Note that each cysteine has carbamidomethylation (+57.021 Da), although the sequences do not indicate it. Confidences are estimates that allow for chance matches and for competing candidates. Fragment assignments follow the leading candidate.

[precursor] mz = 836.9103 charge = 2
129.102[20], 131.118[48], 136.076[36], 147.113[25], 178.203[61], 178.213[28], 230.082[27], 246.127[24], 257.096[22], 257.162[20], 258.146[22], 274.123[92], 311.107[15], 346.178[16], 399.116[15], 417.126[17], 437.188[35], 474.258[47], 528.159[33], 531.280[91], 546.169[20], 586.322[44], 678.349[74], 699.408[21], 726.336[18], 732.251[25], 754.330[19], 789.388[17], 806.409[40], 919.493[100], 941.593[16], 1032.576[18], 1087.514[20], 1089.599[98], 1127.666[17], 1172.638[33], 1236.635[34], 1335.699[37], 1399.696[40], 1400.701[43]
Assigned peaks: y1-H2O 129.102, immonium Y 136.076, y1 147.113, a2 246.127, y2-H2O 258.146, b2 274.123, int YM[Oxidation] 311.107, b3 437.188, y4 474.258, int CYM[Oxidation]G 528.159, y5 531.280, y6 678.349, a6 726.336, b6 754.330, y7-NH3 789.388, y7 806.409, y8 919.493, y9 1032.576, y10 1089.599, y11-CH4SO 1172.638, y11 1236.635, y12-CH4SO 1335.699, y12 1399.696, y12 M+1 1400.701
Leading candidate: LCYM[Oxidation]GLLQFGPTEK - 99%
PTMs: oxidation on M4
Error: +3.6 ppm
Share of listed intensity explained: 71%
Protein's organism: Homo sapiens
Neutral mass: 1671.806 Da
Order not shown by the fragments: L1-C2, P11-E13

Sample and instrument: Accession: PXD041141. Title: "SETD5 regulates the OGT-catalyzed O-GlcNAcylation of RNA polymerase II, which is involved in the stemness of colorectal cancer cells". The sample derives from Homo sapiens. Conditions of this sample: material: cells; genotype: overexpression of Flag-tagged SETD5 and OGT; treatment: Thiamet-G (OGA inhibitor); extract: anti-FLAG immunoprecipitation, SETD5 gel band in-gel tryptic digest. The peptides come from proteins digested with trypsin. Measured on Orbitrap Fusion Lumos (HCD).